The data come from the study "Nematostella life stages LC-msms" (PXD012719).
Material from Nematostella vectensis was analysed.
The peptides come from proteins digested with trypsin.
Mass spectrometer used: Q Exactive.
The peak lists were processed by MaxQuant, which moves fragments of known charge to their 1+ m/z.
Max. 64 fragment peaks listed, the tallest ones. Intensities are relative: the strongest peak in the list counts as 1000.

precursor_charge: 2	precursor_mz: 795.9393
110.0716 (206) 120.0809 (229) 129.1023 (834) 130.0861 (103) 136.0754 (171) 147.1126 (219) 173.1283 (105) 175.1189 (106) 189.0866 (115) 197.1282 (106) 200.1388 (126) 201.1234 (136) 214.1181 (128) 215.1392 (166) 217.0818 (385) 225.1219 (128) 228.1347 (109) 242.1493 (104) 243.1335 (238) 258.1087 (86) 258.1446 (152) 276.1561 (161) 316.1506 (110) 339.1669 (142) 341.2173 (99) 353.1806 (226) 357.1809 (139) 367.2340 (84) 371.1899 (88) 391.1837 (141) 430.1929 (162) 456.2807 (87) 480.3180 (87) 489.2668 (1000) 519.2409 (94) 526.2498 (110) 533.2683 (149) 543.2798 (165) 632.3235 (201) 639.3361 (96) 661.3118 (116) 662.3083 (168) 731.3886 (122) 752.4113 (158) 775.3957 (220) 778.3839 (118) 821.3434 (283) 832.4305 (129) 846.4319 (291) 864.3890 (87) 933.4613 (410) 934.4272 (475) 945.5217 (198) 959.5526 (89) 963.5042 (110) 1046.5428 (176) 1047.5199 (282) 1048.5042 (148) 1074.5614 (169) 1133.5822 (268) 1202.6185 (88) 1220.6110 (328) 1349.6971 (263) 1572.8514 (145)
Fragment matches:
147.1126	y1 +K
276.1561	y2 +E
391.1837	y3 +D
519.2409	y4 +Q
632.3235	y5 +L
731.3886	y6 +V
832.4305	y7 +T
945.5217	y8 +L
1074.5614	y9 +E
1202.6185	y10 +Q
1349.6971	y11 +F
959.5526	b8
129.1023	y1-18
130.0861	y1-17
258.1446	y2-18
120.0809	immonium F
Candidate peptides:
* KLFQELTVLQDEK: 0.99
PTMs: none
Elemental formula: C72H119N17O23
Theoretical neutral mass: 1589.8665 Da
Backbone bonds with an ion: 11 of 12
From protein: Death domain-containing protein (NEMVEDRAFT_v1g248545, A7T1T0)
Location: 1205-1217
Organism: Nematostella vectensis